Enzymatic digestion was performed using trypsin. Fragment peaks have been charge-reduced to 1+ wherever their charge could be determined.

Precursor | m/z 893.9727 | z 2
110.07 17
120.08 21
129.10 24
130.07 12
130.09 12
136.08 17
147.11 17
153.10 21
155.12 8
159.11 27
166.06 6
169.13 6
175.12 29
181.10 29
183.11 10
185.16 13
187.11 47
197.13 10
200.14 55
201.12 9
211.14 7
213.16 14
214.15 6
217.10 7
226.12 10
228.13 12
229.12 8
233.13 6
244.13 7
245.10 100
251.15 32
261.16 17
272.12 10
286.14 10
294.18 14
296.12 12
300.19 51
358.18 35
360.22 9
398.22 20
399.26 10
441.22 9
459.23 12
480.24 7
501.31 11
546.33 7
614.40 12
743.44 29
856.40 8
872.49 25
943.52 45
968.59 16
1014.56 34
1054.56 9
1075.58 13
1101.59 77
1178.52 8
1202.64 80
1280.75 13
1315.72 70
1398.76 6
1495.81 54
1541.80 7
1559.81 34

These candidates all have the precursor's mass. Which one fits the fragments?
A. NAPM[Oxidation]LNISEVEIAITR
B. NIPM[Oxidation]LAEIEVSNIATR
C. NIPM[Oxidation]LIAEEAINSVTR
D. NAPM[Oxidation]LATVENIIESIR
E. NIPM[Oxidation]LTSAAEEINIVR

Choice E, NIPM[Oxidation]LTSAAEEINIVR.

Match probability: 99%
Fragment assignments:
175.12	y1
501.31	y4
614.40	y5
743.44	y6
872.49	y7
943.52	y8
1014.56	y9
1101.59	y10
1202.64	y11
1315.72	y12
1559.81	y14
228.13	b2
1398.76	y13-CH4SO
1495.81	y14-CH4SO
1541.80	y14-H2O
200.14	a2
272.12	AAE internal
358.18	IPM[Oxidation] internal
459.23	PM[Oxidation]LT internal